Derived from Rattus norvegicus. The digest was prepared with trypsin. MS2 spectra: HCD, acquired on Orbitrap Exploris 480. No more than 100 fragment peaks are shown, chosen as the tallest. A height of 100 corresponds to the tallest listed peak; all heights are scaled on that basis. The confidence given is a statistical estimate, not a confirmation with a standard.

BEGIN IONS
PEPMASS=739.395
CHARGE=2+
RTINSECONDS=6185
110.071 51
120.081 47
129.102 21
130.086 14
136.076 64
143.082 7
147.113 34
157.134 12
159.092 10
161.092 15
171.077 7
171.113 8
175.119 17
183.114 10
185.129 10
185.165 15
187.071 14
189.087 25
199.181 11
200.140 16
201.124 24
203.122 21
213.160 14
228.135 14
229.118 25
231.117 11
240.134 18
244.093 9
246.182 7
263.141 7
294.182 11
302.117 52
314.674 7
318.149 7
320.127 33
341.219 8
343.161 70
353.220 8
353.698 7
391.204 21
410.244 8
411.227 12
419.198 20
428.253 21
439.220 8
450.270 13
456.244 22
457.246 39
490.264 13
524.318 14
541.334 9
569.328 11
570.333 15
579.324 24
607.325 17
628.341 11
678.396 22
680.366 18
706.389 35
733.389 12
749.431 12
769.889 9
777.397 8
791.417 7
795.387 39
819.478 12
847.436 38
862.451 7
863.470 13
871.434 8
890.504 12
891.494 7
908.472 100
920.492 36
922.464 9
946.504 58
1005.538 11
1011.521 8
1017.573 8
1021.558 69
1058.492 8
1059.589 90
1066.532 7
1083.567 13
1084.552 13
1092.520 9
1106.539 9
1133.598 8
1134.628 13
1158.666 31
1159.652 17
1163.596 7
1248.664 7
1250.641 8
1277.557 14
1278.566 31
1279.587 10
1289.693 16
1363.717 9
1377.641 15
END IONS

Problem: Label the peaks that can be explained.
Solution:
147.113 → y1 +K
294.182 → y2 +F
457.246 → y3 +Y
570.333 → y4 +I
733.389 → y5 +Y
847.436 → y6 +N
946.504 → y7 +V
1059.589 → y8 +L
1158.666 → y9 +V
1289.693 → y10 +M
189.087 → b2 +TS
320.127 → b3 +M
419.198 → b4 +V
129.102 → y1-H2O
130.086 → y1-NH3
680.366 → y11-NH3 2+
171.077 → b2-H2O
302.117 → b3-H2O
161.092 → a2
391.204 → a4
185.165 → VL-CO internal
203.122 → MV-CO internal
213.160 → VL internal
231.117 → MV internal
318.149 → SMV internal
490.264 → LVNY internal
120.081 → imm. F
136.076 → imm. Y

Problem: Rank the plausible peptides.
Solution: TSMVLVNYIYFK (confident)

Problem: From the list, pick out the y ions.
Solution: y1, y2, y3, y4, y5, y6, y7, y8, y9 and y10.